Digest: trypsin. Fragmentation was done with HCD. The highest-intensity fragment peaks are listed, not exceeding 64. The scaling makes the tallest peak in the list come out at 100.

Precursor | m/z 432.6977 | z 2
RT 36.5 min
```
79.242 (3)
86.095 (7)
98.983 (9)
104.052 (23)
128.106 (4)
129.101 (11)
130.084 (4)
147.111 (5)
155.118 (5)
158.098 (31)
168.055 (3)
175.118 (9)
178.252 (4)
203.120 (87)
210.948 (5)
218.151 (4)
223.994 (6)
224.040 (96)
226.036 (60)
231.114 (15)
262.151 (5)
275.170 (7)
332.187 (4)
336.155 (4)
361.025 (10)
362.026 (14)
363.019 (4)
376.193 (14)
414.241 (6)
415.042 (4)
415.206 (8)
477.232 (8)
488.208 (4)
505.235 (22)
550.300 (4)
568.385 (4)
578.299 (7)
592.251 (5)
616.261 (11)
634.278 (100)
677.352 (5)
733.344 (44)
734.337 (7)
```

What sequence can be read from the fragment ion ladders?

The precursor's neutral mass is 863.381 Da, given m/z 432.6977 and charge 2+.

y ions in order from the C-terminus, measured from water plus a proton (19.018):
y1 175.118: +156.100 = R
y2 262.151: +87.033 = S
y3 376.193: +114.042 = N
y4 505.235: +129.042 = E
y5 634.278: +129.043 = E
y6 733.344: +99.066 = V
From the last y ion to the whole peptide (MH+): 131.04 = M

Record: peptide MVEENSR, matched; mass 863.381 Da, calculated.

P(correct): 0.99
Assignments: {"104.052": "Imm-M", "175.118": "y1", "203.120": "a2", "231.114": "b2", "262.151": "y2", "376.193": "y3", "488.208": "y4-NH3", "505.235": "y4", "616.261": "y5-H2O", "634.278": "y5", "733.344": "y6"}